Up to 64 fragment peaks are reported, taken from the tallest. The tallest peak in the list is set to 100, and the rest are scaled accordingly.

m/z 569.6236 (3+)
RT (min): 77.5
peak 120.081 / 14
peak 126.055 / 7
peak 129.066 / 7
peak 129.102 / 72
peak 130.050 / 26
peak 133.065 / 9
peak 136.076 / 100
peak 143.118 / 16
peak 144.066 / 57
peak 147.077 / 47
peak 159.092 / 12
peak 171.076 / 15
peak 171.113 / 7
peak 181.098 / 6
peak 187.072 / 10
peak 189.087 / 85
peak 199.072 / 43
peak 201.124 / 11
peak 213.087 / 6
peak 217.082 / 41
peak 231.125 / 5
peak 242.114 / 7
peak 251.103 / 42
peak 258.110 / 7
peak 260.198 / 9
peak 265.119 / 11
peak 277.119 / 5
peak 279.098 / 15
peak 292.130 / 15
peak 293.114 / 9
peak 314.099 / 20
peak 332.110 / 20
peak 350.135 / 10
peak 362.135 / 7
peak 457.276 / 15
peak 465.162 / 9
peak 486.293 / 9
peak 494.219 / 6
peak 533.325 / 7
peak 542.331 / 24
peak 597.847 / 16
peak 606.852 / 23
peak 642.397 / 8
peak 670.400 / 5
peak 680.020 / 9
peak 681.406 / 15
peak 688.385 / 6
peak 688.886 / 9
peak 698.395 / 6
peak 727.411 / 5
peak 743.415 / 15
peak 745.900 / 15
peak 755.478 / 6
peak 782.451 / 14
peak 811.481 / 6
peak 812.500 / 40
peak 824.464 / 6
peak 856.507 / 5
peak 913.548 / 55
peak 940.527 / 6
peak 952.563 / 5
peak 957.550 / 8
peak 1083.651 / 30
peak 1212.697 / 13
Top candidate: DTDYEGLTGLRPEKL
How sure: confident
Modified residues: none
Molecular formula: C74H119N19O27
Calculated monoisotopic mass: 1705.8523 Da
Precursor mass error: -1.9 ppm
Bonds covered: 10 of 14
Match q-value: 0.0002
Protein match: CCR4-NOT transcription complex subunit 11 (LOC113502199, A0A7E5WFH6)
Residues: 244-258
Species: Trichoplusia ni
Residues whose order the peaks leave open: D1-T2, G6-L7, P12-E13, K14-L15
Fragment annotation: 136.076 immonium Y, 143.118 internal GL-CO, 171.113 internal GL, 187.072 internal EG, 189.087 a2, 199.072 b2-H2O, 217.082 b2, 251.103 internal DY-CO, 260.198 y2, 265.119 internal YE-CO, 279.098 internal DY, 293.114 internal YE, 314.099 b3-H2O, 332.110 b3, 350.135 internal YEG, 457.276 y8++, 465.162 internal DYEG, 486.293 y4, 533.325 y10-H2O++, 542.331 y10++, 597.847 y11-H2O++, 606.852 y11++, 642.397 y5, 688.385 y12++, 688.886 y12++ isotope, 745.900 y13++, 755.478 y6, 812.500 y7, 913.548 y8, 1083.651 y10, 1212.697 y11

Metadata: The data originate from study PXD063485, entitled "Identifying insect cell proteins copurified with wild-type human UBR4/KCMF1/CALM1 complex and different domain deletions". The biological material was derived from Trichoplusia ni. Complexes overexpressed in High Five cells, purified by HisTrap and size-exclusion chromatography; in-solution urea denaturation, DTT/IAA, digestion with trypsin, LysC or AspN (semi-specific N-terminal search); Orbitrap Exploris 480. Experimental condition: strain: High Five cells; material: purified recombinant human UBR4/KCMF1/CALM1 complex with copurified insect proteins; extract: HisTrap affinity and size-exclusion purification. Proteolysis was carried out with Asp-N. Acquisition details: instrument Orbitrap Exploris 480, fragmentation HCD.